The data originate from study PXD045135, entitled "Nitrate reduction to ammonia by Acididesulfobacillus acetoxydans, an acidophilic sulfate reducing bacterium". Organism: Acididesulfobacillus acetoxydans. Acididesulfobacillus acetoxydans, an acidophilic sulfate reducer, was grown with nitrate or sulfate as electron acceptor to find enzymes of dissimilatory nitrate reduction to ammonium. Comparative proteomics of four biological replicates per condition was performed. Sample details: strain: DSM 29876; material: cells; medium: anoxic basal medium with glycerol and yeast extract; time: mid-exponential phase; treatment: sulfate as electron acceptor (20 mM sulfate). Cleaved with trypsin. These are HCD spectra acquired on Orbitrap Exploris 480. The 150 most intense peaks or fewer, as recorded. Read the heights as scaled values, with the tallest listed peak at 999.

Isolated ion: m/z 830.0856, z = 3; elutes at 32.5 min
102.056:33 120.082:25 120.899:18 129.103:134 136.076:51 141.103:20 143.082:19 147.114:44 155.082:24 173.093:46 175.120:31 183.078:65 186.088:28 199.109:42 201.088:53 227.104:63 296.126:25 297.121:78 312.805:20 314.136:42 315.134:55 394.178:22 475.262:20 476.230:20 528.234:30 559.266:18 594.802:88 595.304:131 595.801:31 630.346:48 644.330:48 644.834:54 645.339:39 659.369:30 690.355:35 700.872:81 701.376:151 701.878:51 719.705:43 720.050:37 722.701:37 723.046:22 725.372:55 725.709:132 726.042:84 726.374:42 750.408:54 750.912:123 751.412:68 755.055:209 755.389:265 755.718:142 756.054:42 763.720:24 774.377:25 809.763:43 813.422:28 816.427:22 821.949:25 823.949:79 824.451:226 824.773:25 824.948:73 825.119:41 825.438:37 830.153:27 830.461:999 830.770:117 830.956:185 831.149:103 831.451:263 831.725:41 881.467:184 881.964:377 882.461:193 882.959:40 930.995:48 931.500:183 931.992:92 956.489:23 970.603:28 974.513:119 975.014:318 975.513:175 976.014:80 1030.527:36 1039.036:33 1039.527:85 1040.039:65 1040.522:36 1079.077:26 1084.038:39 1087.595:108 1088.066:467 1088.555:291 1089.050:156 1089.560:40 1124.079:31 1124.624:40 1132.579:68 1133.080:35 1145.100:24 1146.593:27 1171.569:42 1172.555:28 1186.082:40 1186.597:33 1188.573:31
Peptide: EANPESVDFVLVPGAAFDRQGNR (0.99)
Mods: none
Calculated mass: 2487.2142 Da
Precursor mass error: +8.3 ppm
Explained intensity: 26%
Source protein: 5-formyltetrahydrofolate cyclo-ligase (DEACI_0617, A0A8S0X4D3)
Protein positions: 112-134
Protein's organism: Acididesulfobacillus acetoxydans
Neutral mass: 2487.235 Da
Peak labels: 881.96 is y16++ iso1, 882.46 is y16++ iso2, 881.47 is y16++, 725.71 is y20+++ iso1, 974.51 is y18++, 594.80 is y11++, 726.04 is y20+++ iso2, 700.87 is y13++, 823.95 is y15++, 297.12 is b3-H2O, 183.08 is b2-H2O, 315.13 is b3, 725.37 is y20+++, 750.41 is y14++, 644.83 is y12++ iso1, 201.09 is b2, 931.00 is y17++, 630.35 is y5, 644.33 is y12++, 173.09 is a2, 726.37 is y20+++ iso3, 314.14 is int. PES, 1171.57 is y11-NH3, 882.96 is y16++ iso3, 645.34 is y12++ iso2, 1030.53 is y19-NH3++, 1039.04 is y19++, 102.06 is a1, 175.12 is y1, 528.23 is int. PESVD, 296.13 is int. PES-H2O, 120.08 is immonium F, 394.18 is b4-H2O, 475.26 is int. DFVL